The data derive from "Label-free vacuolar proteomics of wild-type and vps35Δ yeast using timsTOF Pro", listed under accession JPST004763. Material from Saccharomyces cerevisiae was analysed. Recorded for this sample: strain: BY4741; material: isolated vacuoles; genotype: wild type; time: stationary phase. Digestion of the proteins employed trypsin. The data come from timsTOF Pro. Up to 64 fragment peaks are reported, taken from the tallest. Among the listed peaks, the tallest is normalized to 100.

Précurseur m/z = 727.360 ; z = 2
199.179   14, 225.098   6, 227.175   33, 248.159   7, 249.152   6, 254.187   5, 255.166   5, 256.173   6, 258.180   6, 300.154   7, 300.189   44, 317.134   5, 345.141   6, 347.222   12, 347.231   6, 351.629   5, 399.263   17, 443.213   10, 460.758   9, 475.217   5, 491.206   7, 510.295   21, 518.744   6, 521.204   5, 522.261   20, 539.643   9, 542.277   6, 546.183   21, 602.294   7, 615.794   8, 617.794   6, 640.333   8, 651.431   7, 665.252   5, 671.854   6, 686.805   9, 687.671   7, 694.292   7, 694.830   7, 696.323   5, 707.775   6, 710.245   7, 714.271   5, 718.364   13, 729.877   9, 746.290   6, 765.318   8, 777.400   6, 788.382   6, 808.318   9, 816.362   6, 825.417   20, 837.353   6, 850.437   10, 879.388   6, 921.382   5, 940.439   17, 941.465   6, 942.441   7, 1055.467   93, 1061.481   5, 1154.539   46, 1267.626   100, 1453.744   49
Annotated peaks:
y2: 248.159
b3: 300.189
y3: 347.231
b4: 399.263
LVDD internal: 443.213
y4: 510.295
DDWE internal: 546.183
p-H2O^2: 718.364
y6: 825.417
y7: 940.439
y8: 1055.467
y9: 1154.539
y10: 1267.626
Proposed peptides:
1) SVLVDDWEYVTK [0.99]
Modifications: none
Chemical formula: C67H100N14O22
Explained intensity: 49%
Bond coverage: 8 of 11
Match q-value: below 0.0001
Protein match: Chromatin modification-related protein EAF3 (EAF3, Q12432)